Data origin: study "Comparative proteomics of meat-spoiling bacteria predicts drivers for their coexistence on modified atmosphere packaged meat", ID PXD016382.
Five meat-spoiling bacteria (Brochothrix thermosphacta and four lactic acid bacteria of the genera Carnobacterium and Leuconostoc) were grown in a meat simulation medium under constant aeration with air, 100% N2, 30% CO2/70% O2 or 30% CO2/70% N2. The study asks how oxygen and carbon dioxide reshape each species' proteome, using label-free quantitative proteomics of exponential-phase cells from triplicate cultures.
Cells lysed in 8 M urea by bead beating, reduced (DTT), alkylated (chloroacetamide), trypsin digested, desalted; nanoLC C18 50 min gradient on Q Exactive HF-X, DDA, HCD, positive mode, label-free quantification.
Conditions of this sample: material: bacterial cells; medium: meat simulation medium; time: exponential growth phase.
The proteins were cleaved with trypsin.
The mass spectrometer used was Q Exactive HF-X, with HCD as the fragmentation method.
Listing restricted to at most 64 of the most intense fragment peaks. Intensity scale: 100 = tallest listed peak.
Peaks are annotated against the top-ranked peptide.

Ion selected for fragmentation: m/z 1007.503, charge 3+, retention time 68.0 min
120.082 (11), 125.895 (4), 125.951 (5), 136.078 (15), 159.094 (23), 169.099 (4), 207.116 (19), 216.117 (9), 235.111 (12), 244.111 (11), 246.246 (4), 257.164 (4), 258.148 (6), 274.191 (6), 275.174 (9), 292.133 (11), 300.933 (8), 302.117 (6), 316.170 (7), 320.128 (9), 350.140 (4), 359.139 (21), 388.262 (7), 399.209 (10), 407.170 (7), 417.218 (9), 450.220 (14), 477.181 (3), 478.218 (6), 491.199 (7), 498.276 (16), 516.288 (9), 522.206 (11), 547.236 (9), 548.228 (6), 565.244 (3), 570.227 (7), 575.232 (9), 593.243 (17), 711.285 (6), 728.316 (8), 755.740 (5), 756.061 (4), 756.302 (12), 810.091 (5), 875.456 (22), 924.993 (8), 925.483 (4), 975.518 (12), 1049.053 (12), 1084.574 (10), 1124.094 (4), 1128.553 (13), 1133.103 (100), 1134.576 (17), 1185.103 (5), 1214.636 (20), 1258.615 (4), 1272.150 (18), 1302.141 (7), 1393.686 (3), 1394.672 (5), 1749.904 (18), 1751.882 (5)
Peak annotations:
y2 +QK: 275.174
y3 +I: 388.262
y15: 1749.904
y15++: 875.456
y16++ +V: 924.993
y17++ +T: 975.518
y18++ +F: 1049.053
y19++ +A: 1084.574
y20++ +P: 1133.103
y21++ +Y: 1214.636
y22++ +D: 1272.150
y24++ +GW: 1393.686
b2 +AY: 235.111
b3 +G: 292.133
b4 +W: 478.218
b5 +D: 593.243
b6 +Y: 756.302
y2-H2O: 257.164
y2-NH3: 258.148
y20-H2O++: 1124.094
b5-H2O: 575.232
a2: 207.116
a4: 450.220
a6: 728.316
internal PA: 169.099
internal GW-CO: 216.117
internal GW: 244.111
internal WD: 302.117
internal PAF: 316.170
internal GWD: 359.139
internal PAFT: 417.218
internal PAFTV: 516.288
internal YGWD: 522.206
immonium F: 120.082
immonium Y: 136.078
immonium W: 159.094
Putative IDs:
- AYGWDYPAFTVPTAVAERFEETMIQK	fairly confident
Theoretical neutral mass: 3019.4426 Da; Intensity explained: 73%; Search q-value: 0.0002; Protein match: Transketolase (tkt, A0AAW9JZU0); Location: 277-302; Organism: Carnobacterium maltaromaticum; Neutral mass: 3019.487 Da; Residues the ladder does not order: A1-Y2, P12-M23, Q25-K26